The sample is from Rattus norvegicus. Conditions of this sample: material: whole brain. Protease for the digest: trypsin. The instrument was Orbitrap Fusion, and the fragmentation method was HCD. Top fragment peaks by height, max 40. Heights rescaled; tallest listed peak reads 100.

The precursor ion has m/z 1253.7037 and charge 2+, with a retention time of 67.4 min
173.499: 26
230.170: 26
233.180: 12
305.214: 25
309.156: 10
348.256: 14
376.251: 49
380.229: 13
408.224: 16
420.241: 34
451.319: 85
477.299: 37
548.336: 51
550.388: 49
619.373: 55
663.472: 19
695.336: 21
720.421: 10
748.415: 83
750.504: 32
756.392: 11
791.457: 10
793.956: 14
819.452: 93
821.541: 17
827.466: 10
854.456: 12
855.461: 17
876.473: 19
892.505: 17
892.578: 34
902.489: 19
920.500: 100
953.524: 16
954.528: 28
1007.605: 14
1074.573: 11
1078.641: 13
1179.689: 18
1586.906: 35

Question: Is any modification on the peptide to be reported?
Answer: Yes. Reportable: a TMTpro tag on the N-terminus and a TMTpro tag on K21.

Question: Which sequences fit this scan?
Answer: (tmtpro)-ATAAEATPGPGVTADAASIVK(tmtpro), probability 0.99

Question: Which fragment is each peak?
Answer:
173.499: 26 [n/a]
230.170: 26 [n/a]
233.180: 12 [n/a]
305.214: 25 [tag ion]
309.156: 10 [PGPG internal]
348.256: 14 [a1]
376.251: 49 [b1]
380.229: 13 [n/a]
408.224: 16 [PGPGV internal]
420.241: 34 [n/a]
451.319: 85 [y1]
477.299: 37 [b2]
548.336: 51 [b3]
550.388: 49 [y2]
619.373: 55 [b4]
663.472: 19 [y3]
695.336: 21 [n/a]
720.421: 10 [a5]
748.415: 83 [b5]
750.504: 32 [y4]
756.392: 11 [n/a]
791.457: 10 [a6]
793.956: 14 [y14^2+]
819.452: 93 [b6]
821.541: 17 [y5]
827.466: 10 [n/a]
854.456: 12 [n/a]
855.461: 17 [n/a]
876.473: 19 [n/a]
892.505: 17 [a7]
892.578: 34 [y6]
902.489: 19 [b7-H2O]
920.500: 100 [b7]
953.524: 16 [n/a]
954.528: 28 [n/a]
1007.605: 14 [y7]
1074.573: 11 [b9]
1078.641: 13 [y8]
1179.689: 18 [y9]
1586.906: 35 [y14]

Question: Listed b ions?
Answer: b1, b2, b3, b4, b5, b6, b7 and b9.

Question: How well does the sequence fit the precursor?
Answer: Theory gives m/z 1253.7041; the error is then -0.3 ppm.